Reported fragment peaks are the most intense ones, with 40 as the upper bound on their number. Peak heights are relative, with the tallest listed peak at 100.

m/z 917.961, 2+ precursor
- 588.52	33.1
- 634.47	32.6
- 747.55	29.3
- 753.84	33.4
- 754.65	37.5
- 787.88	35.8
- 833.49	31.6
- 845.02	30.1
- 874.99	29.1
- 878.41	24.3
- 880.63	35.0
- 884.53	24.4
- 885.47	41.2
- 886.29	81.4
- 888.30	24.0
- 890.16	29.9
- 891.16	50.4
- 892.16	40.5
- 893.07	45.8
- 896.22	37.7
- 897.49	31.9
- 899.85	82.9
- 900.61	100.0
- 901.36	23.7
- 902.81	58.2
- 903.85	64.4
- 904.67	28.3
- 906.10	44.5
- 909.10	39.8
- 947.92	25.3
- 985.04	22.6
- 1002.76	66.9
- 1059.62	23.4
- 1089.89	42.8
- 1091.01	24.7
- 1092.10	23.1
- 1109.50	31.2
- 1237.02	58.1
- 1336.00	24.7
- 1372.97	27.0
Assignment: SPVSEVM[+15.9949]SSPAITLSADK
Posterior probability: 90%
Molecular formula: C77H131N19O30S
Monoisotopic mass: 1833.9030 Da
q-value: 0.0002
Order taken from the database: S1-E5, S9-A11, T13-K18
Ions assigned: y6 (634.47); y7 (747.55); b8 (833.49); parent-H2O++ (909.10); y10 (1002.76); y11 (1089.89); y11 13C (1091.01); y12 (1237.02); y13 (1336.00)

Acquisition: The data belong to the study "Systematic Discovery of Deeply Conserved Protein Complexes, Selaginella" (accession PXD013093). Sample source (organism): Selaginella moellendorffii. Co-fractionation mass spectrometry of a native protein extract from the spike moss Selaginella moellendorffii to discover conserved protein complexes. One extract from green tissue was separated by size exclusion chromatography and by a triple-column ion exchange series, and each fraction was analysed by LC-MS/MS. The sample: run type: fraction series; material: green tissue; extract: native protein extract, size exclusion chromatography; fraction: SEC fraction 12. Digest: trypsin. The instrument used was Orbitrap Fusion Lumos. The fragment scans are low resolution (about ±0.5 m/z).